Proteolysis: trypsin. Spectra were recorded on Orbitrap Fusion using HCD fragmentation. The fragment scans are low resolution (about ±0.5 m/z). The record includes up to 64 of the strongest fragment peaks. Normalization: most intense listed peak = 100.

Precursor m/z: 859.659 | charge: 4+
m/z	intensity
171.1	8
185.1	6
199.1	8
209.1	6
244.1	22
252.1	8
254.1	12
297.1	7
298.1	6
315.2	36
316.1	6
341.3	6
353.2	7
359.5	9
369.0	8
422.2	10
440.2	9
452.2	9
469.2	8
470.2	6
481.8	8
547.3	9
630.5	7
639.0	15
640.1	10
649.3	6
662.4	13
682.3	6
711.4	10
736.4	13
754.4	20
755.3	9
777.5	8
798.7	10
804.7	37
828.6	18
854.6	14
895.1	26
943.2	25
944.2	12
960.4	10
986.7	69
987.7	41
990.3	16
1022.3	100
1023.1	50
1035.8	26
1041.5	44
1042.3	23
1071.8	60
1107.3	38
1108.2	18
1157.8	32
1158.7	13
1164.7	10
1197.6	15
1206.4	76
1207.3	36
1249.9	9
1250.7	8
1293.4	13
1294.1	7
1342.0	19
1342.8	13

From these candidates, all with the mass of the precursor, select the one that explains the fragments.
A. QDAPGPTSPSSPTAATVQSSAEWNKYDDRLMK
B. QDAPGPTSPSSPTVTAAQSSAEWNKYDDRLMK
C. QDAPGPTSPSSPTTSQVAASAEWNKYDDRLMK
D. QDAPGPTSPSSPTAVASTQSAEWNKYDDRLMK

Candidate D.

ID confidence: secure, 99%
What each peak is: 244.1: b2 | 297.1: b3-H2O | 315.2: b3 | 452.2: b5-NH3 | 469.2: b5 | 547.3: y4 | 649.3: b7-H2O | 662.4: y5 | 736.4: b8-H2O | 754.4: b8 | 755.3: b8 13C | 777.5: y6 | 804.7: y21³⁺ | 828.6: y13²⁺ | 895.1: y24³⁺ | 943.2: y15²⁺ | 986.7: y16²⁺ | 1022.3: y17²⁺ | 1041.5: y29³⁺ | 1071.8: y18²⁺ | 1107.3: y19²⁺ | 1157.8: y20²⁺ | 1164.7: y9-H2O | 1206.4: y21²⁺ | 1249.9: y22²⁺ | 1293.4: y23²⁺ | 1342.0: y24²⁺